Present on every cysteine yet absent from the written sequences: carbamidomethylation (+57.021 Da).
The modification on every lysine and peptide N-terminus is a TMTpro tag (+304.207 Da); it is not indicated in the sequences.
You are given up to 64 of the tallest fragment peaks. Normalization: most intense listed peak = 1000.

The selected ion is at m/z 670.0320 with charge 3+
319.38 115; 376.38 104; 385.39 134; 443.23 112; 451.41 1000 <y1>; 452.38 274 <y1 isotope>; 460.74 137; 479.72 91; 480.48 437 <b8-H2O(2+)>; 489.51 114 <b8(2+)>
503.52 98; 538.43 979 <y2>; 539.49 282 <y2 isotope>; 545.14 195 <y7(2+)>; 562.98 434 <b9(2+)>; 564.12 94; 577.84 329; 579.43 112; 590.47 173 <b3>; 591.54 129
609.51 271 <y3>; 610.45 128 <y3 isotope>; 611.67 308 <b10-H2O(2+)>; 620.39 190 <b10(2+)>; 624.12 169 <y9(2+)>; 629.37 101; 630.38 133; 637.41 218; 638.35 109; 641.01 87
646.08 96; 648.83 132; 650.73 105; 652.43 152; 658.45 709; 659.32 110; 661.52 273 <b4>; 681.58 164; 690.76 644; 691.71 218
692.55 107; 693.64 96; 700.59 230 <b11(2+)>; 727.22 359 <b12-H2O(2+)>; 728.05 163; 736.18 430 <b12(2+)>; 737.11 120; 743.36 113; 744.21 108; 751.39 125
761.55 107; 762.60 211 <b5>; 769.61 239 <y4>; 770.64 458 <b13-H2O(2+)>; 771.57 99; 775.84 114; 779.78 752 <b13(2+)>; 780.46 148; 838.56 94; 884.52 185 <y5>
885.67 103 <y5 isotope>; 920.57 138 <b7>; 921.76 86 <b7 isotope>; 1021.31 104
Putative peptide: TLAATGTGFDCASK
Chance of being right: 0.99
Elemental formula: C74[13C]14H144N18[15N]4O28S; Calculated mass: 2007.0592 Da; Error: +7.4 ppm; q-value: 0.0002; Neutral mass: 2007.074 Da

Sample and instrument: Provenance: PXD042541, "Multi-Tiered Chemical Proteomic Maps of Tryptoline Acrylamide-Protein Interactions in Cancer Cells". Organism of origin: Homo sapiens. Conditions of this sample: strain: Ramos; material: cells. Digestion: trypsin. Fragmentation: CID. Fragment masses are of low resolution, good to about 0.5 m/z.